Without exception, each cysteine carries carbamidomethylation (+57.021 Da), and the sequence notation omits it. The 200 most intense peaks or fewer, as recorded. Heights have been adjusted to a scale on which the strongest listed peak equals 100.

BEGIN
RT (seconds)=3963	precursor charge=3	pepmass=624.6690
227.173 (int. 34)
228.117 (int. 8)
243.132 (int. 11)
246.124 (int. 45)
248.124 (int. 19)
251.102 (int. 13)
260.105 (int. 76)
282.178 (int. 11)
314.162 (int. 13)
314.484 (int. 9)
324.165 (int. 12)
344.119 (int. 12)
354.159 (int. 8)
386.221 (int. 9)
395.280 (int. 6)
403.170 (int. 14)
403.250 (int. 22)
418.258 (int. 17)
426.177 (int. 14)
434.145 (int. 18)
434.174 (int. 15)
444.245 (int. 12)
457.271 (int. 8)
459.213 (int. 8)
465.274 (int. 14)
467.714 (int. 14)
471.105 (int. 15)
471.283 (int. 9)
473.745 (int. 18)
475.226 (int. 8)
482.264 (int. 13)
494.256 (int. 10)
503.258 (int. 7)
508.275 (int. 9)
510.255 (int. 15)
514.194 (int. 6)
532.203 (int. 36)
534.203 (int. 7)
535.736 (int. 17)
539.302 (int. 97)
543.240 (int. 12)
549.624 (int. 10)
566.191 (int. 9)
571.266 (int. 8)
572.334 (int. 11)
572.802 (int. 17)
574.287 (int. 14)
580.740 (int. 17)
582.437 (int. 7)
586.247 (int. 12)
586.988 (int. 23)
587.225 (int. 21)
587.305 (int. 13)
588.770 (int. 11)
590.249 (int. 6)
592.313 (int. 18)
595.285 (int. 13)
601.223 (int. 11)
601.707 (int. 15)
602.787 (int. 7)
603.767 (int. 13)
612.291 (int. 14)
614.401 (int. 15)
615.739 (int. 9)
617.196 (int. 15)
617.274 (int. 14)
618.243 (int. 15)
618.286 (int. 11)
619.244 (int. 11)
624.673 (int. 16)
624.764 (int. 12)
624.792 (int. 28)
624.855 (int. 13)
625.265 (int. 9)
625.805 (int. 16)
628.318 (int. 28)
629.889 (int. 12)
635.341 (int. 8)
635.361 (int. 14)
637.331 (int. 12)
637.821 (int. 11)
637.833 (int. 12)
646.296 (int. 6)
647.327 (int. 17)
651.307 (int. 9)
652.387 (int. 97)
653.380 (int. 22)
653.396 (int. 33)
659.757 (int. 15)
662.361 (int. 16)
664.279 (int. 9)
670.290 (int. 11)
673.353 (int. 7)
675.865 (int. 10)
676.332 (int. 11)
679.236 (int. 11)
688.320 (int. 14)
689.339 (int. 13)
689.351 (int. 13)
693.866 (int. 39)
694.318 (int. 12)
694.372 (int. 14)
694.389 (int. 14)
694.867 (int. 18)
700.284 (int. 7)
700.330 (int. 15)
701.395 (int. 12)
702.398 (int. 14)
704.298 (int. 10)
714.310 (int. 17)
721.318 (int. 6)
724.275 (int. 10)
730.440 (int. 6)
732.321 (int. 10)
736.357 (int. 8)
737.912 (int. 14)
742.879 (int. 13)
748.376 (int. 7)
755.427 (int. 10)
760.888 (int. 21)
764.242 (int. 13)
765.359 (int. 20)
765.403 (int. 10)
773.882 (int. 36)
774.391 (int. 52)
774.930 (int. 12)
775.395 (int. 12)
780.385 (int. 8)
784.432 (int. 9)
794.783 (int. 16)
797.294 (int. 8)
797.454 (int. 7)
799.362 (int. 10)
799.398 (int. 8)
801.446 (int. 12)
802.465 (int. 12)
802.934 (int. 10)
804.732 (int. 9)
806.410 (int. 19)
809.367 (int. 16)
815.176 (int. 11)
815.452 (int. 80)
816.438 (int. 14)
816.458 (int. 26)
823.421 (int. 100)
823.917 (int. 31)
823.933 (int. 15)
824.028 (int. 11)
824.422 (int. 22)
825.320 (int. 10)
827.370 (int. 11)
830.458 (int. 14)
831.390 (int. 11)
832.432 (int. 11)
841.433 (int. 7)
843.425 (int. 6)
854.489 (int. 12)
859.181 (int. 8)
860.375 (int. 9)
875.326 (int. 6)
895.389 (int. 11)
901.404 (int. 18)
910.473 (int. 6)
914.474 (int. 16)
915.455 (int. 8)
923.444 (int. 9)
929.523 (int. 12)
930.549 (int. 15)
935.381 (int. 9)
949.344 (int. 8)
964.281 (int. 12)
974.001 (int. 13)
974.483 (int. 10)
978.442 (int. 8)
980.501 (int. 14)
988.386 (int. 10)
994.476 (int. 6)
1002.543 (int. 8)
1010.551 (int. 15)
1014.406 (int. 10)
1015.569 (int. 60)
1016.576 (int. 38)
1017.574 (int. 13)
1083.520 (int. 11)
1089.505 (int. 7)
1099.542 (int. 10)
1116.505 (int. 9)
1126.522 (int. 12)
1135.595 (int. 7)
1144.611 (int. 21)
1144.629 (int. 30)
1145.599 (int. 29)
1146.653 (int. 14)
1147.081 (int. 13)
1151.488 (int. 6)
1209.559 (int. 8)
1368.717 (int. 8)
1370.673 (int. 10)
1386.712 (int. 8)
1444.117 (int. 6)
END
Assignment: LIVCLEESLYIHNIR (prob. 99%)
Modifications: only the fixed ones
Chemical formula: C84H138N22O24S
Calculated mass: 1870.9975 Da
Bonds covered: 9 of 14
Taxon: Homo sapiens
Neutral mass: 1870.985 Da
Residues whose order the peaks leave open: S8-L9, H12-R15
Peak identities:
- y4, 539.302
- y5 +I, 652.387
- y6 +Y, 815.452
- y8 +SL, 1015.569
- y9 +E, 1144.611
- y9^2+, 572.802
- y10^2+ +E, 637.331
- y11 +L, 1386.712
- y11^2+, 693.866
- y12^2+ +C, 773.882
- y13^2+ +V, 823.421
- b2 +LI, 227.173
- y5-17, 635.361
- y10-18^2+, 628.318
- y11-18, 1368.717
- y12-17^2+, 765.359
- p^3+, 624.673
- internal CLEE, 532.203
- y10^2+ 13C, 637.833
- y5 13C, 653.396
- y11^2+ 13C, 694.372
- y6 13C, 816.458
- y13^2+ 13C, 823.917
- y13^2+ 13C2, 824.422
- y8 13C, 1016.576
- y8 13C2, 1017.574

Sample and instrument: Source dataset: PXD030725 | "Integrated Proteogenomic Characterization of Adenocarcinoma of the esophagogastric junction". The material is from Homo sapiens. Sample conditions: material: esophagogastric junction tissue. For digestion, trypsin was used. Source instrument: autoflex.